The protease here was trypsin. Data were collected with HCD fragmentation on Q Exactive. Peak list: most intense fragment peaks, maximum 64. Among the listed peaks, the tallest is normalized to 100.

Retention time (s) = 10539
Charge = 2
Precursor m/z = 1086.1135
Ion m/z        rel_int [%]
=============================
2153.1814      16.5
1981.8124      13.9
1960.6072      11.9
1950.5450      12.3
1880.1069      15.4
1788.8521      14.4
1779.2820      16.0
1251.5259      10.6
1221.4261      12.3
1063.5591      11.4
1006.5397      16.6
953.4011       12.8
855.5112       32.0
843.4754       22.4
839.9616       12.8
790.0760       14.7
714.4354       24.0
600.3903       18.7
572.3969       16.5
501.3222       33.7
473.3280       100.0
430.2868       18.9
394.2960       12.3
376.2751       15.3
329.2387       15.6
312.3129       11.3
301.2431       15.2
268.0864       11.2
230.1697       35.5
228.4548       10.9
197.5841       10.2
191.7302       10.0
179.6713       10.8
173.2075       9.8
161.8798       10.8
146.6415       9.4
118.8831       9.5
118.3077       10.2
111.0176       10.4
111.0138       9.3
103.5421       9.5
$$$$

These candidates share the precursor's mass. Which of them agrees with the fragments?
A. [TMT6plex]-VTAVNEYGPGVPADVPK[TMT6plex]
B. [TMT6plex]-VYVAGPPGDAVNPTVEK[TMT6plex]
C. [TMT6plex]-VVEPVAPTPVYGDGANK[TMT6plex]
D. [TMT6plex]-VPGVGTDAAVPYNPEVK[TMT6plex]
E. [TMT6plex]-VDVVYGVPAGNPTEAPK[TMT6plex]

Selected: A, [TMT6plex]-VTAVNEYGPGVPADVPK[TMT6plex]. Matches among the b and y ions: 12 for A, 2 for B, 2 for C, 2 for D and 3 for E.

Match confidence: 0.99
Fragment matches:
y(1) +K[TMT6plex] 376.2751
y(2) +P 473.3280
y(3) +V 572.3969
y(6) +PAD 855.5112
b(1) +[TMT6plex]-V 329.2387
b(2) +T 430.2868
b(3) +A 501.3222
b(4) +V 600.3903
b(5) +N 714.4354
b(6) +E 843.4754
b(7) +Y 1006.5397
b(8) +G 1063.5591
a(1) 301.2431
tag ion 230.1697